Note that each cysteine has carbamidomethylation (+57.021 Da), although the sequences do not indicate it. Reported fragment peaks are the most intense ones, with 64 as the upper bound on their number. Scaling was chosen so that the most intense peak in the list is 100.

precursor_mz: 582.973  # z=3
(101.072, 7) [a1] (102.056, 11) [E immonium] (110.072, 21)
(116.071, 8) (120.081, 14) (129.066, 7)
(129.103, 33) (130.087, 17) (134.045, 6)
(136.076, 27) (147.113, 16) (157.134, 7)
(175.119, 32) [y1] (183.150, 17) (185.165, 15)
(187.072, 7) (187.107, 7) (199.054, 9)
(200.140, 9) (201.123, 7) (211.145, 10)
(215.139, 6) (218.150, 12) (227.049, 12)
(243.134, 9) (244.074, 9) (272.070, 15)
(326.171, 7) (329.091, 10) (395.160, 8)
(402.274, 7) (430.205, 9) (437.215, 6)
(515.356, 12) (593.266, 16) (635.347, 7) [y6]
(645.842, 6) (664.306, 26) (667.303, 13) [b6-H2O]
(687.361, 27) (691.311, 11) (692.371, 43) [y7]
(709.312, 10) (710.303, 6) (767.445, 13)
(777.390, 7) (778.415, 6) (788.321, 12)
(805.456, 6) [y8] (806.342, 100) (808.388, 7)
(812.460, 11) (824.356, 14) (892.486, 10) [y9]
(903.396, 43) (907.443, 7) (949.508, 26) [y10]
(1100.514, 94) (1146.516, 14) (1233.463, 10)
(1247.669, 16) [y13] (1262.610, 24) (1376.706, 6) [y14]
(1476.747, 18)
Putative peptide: QELEANLGSLGSSGTKR
Certainty: confident
Elemental formula: C71H123N23O28
Monoisotopic mass: 1745.8908 Da
Explained intensity: 17%
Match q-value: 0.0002
Taxon: Trypanosoma brucei
Observed mass: 1745.897 Da
Residues the ladder does not order: Q1-L3, A5-L7, S12-K16

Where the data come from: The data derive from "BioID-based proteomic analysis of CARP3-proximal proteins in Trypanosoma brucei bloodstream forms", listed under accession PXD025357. The sample originates from Trypanosoma brucei. BioID streptavidin enrichment; short SDS-PAGE single band, reduction, alkylation, in-gel trypsin digest; nanoLC C18 108 min gradient on Q Exactive, positive mode, top-12 data-dependent HCD. Experimental condition: material: cells; time: bloodstream form. Proteolysis: trypsin. The mass spectrometer was Q Exactive. The software merged each recognised isotope cluster into one peak at charge 1.